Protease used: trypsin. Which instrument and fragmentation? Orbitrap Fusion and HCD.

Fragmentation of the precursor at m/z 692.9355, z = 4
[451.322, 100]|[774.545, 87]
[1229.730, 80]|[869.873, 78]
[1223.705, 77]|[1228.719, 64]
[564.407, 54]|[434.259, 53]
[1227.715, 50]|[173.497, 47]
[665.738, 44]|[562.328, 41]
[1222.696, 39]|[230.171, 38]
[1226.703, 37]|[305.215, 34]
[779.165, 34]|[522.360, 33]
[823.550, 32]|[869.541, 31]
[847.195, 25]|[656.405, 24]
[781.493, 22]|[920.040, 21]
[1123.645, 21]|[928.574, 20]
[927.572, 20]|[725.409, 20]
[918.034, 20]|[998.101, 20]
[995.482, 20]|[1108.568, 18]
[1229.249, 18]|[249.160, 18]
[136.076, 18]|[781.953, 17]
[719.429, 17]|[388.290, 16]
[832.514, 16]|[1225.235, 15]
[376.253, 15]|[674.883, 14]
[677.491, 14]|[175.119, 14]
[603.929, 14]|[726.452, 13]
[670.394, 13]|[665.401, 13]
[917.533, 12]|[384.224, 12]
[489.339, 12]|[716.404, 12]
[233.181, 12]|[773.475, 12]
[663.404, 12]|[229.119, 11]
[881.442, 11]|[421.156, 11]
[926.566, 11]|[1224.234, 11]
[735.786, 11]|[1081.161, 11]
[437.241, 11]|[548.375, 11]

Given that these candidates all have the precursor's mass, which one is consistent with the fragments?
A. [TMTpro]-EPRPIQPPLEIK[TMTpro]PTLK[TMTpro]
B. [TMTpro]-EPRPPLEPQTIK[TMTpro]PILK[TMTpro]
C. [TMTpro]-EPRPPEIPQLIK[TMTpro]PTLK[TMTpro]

B fits best.

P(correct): 0.99
Fragment assignments: tag ion (305.215) | b4-NH3++ (384.224) | b1 (434.259) | internal PPLE (437.241) | y1 (451.322) | b7++ (562.328) | y2 (564.407) | y5++ (603.929) | b12+++ (665.738) | b3-NH3 (670.394) | b9++ (674.883) | y3 (677.491) | b10-H2O++ (716.404) | b10++ (725.409) | b14+++ (735.786) | b15+++ (773.475) | y4 (774.545) | y15+++ (779.165) | b11++ (781.953) | y9++ (823.550) | b12++ (998.101) | b7 (1123.645)